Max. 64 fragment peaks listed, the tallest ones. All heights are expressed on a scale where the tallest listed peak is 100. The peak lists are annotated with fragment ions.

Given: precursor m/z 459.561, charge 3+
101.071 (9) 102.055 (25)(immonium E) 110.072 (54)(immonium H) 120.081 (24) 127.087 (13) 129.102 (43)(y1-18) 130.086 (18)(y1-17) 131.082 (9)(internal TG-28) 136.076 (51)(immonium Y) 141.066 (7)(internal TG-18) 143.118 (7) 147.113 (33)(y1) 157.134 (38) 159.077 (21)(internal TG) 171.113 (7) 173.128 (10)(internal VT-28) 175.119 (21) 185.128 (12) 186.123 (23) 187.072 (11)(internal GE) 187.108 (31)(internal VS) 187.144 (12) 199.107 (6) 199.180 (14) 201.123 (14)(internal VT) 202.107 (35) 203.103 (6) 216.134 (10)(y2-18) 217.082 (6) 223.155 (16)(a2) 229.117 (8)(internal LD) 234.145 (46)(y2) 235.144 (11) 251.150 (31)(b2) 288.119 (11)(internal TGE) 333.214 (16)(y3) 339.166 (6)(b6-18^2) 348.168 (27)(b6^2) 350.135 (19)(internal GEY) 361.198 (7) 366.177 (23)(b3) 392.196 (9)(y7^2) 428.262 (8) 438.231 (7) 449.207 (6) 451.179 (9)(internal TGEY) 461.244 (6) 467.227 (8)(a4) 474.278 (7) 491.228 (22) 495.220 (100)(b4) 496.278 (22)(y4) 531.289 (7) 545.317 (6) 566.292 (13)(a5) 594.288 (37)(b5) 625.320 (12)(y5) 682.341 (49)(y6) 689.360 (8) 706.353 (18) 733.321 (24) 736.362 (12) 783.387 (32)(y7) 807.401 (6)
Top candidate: HLDEVTGEYVSK, 99%
Modified residues: none
Theoretical neutral mass: 1375.6620 Da
Share of listed intensity explained: 68%
Bonds covered: 10 of 11
From protein: Lysine--tRNA ligase (GL50803_0016766, A8BEL5)
Species: Giardia intestinalis

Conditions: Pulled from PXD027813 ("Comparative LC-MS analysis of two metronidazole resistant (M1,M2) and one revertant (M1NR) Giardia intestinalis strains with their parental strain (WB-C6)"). The biological material was derived from Giardia lamblia ATCC 50803. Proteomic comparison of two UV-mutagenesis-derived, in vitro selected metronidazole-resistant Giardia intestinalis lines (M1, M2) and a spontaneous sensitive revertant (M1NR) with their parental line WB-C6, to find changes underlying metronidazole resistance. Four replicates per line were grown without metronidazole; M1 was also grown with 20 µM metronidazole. Sample conditions: material: trophozoite cells; medium: TYI-S-33; strain: WB-C6; genotype: parental, metronidazole sensitive. The proteins underwent trypsin digestion. The spectra come from Q Exactive Plus, and fragmentation was by HCD.